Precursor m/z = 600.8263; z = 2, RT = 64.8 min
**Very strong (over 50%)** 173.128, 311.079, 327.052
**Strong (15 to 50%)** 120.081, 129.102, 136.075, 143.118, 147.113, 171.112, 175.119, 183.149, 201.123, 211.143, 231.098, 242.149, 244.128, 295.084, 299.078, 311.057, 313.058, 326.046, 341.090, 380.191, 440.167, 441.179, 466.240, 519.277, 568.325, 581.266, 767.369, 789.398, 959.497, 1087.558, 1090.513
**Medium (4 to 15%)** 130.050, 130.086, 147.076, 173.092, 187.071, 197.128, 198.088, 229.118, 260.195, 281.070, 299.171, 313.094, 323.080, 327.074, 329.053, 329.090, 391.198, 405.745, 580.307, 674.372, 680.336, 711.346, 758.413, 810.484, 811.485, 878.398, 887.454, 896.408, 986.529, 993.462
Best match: LGAGIDGVEEIK, probability 99%
Mass error: -1.4 ppm
Bonds covered: 8 of 11
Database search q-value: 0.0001
Protein: Ribosomal protein S6 kinase alpha-2 (RPS6KA2, Q15349)
Residues: 302-313
Labelled peaks: 147.11 [y1], 260.20 [y2], 674.37 [y6], 789.40 [y7], 959.50 [y9], 1087.56 [y11], 171.11 [b2], 242.15 [b3], 299.17 [b4], 129.10 [y1-H2O], 130.09 [y1-NH3], 143.12 [a2]

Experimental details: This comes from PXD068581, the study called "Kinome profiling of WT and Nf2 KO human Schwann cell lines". The specimen is from Homo sapiens. Experimental condition: strain: hTERT ipn02.3 2lambda Schwann cell line; material: cultured Schwann cells; genotype: NF2 knockout; clone: NF2 knockout clone 3; medium: DMEM with 10% fetal bovine serum; extract: multiplexed kinase inhibitor bead (MIB) enrichment. For digestion, trypsin was used. Fragmentation: HCD; instrument: Q Exactive HF.